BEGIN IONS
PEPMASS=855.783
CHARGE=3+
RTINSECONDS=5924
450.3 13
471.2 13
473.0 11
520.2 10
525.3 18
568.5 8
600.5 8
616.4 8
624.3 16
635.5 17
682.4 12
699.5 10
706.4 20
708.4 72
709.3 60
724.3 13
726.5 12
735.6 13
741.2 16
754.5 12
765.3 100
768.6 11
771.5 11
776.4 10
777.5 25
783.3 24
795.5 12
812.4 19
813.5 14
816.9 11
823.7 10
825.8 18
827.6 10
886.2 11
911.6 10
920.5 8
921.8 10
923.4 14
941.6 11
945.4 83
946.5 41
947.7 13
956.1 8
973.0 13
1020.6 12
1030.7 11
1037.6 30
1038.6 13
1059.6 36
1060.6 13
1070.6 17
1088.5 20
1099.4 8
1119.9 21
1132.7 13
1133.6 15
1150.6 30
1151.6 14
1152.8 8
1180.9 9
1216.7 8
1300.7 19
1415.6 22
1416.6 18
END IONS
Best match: LLTPAEVAAK(carb)LPSTANPAAADMVDR
Est. probability: 90%
Intensity explained: 55%
Matched peaks: 520.2: y4+, 616.4: y12++, 624.3: b12++, 635.5: y5+, 706.4: y6+, 708.4: y14++, 724.3: b7+, 765.3: y15++, 777.5: y7+ or b8-H2O+, 795.5: b8+, 886.2: y17++ or b18-H2O++, 921.8: y18++ or b19-H2O++, 945.4: y9+, 946.5: y9+ M+1, 1020.6: b10-NH3+, 1037.6: b10+, 1038.6: b10+ M+1, 1059.6: y10+, 1060.6: y10+ M+1, 1119.9: y22++, 1132.7: b11-H2O+, 1150.6: b11+, 1151.6: b11+ M+1, 1415.6: y14+, 1416.6: y14+ M+1

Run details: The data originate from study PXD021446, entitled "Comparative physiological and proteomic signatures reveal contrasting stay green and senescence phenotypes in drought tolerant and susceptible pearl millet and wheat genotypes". Organisms in this study: Triticum aestivum and [Pennisetum] glaucum subsp. monodii. Experimental condition: extract: total protein, SDS-PAGE pre-fractionated, in-gel tryptic digest. The enzyme used for digestion was trypsin. For these measurements the instrument was LTQ Orbitrap Elite and fragmentation was done by CID. Expect fragment mass errors of up to 0.5 m/z.